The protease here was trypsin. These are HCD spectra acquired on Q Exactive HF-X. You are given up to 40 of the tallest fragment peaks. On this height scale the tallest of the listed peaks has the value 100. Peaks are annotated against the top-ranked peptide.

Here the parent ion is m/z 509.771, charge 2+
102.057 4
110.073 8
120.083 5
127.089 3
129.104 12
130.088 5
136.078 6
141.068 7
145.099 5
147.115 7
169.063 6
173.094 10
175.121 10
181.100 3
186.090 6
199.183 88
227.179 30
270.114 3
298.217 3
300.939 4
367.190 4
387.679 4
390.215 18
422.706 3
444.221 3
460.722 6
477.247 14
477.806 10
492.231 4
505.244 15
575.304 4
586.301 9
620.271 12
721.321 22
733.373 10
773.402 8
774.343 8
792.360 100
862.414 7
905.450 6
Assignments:
- 145.10: int AT-CO
- 173.09: int AT
- 175.12: y1
- 199.18: a2
- 227.18: b2
- 298.22: b3
- 387.68: y8-H2O 2+
- 390.22: y4
- 444.22: y9-H2O 2+
- 505.24: y5
- 620.27: y6
- 721.32: y7
- 774.34: y8-H2O
- 792.36: y8
- 905.45: y9
Leading candidate: LIATDDGSAR
Confidence: confident, 99%
Chemical formula: C41H71N13O17
Calculated monoisotopic mass: 1017.5091 Da
Bonds covered: 7 of 9
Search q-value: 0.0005
From protein: Aminopeptidase (CKN69_01890, A0A2R7ZYV4)
Location: 307-316
Organism: Carnobacterium divergens
Measured neutral mass: 1017.527 Da